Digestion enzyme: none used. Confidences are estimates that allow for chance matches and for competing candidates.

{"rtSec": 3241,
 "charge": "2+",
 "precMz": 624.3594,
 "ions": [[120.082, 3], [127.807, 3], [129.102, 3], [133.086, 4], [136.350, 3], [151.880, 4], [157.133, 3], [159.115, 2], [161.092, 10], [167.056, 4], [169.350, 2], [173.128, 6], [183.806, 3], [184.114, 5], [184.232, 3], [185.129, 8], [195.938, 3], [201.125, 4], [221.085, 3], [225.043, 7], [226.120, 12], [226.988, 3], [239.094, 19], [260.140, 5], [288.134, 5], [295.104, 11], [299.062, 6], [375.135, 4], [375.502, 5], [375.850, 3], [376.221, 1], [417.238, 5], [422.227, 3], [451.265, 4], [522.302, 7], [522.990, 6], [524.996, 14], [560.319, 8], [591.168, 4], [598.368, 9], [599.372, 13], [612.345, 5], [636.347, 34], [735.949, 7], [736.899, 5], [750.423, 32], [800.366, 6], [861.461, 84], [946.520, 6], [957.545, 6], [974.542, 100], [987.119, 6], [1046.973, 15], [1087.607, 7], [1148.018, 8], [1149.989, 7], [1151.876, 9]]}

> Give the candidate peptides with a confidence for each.
- SILHANPQLLAA [99%]

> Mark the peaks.
int(LA-CO): 157.133
y_2: 161.092
a_2: 173.128
int(LA): 185.129
b_2: 201.125
int(PQ): 226.120
b_8-H2O++: 422.227
b_4: 451.265
b_5: 522.302
b_6: 636.347
b_8: 861.461
b_9: 974.542
b_10: 1087.607

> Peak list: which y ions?
y2.

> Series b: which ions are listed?
b2, b4, b5, b6, b8, b9 and b10.

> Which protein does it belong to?
Histone acetyltransferase p300 (EP300, Q09472), residues 2072 to 2083.

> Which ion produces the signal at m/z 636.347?
The ion b_6 gives the peak at m/z 636.347; it corresponds to the first 6 residues (SILHAN), charge 1+.